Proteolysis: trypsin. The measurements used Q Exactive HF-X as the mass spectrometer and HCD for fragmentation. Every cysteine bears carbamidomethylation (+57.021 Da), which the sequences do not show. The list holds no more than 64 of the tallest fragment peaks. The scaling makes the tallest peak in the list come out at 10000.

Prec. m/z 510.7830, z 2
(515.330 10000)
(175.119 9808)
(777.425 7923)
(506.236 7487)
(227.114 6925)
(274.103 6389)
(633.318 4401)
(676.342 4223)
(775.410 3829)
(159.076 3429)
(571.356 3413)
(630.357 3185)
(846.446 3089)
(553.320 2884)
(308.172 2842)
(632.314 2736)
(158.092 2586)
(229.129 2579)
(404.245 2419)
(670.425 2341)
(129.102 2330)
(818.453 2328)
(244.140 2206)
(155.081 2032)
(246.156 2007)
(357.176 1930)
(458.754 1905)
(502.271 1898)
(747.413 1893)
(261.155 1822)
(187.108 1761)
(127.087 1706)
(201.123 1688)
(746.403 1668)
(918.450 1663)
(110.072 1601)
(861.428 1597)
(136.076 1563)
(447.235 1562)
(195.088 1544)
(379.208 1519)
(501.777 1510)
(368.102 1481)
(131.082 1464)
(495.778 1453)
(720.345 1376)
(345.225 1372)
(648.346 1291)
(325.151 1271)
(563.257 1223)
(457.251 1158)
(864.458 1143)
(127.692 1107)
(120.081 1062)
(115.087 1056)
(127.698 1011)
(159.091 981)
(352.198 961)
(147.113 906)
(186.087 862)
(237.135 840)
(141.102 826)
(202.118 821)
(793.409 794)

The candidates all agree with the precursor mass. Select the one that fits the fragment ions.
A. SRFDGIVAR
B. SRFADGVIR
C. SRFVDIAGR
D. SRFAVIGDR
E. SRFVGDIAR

A, which is SRFDGIVAR.

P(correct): 0.99
Annotated peaks:
120.081 Imm-F
158.092 y1-NH3
175.119 y1
227.114 b2-NH3
229.129 y2-NH3
244.140 b2
246.156 y2
345.225 y3
458.754 y8-NH3^2
501.777 precursor-H2O^2
502.271 precursor-NH3^2
506.236 b4
515.330 y5
563.257 b5
630.357 y6
648.346 a6
676.342 b6
747.413 a7
775.410 b7
777.425 y7
818.453 a8
846.446 b8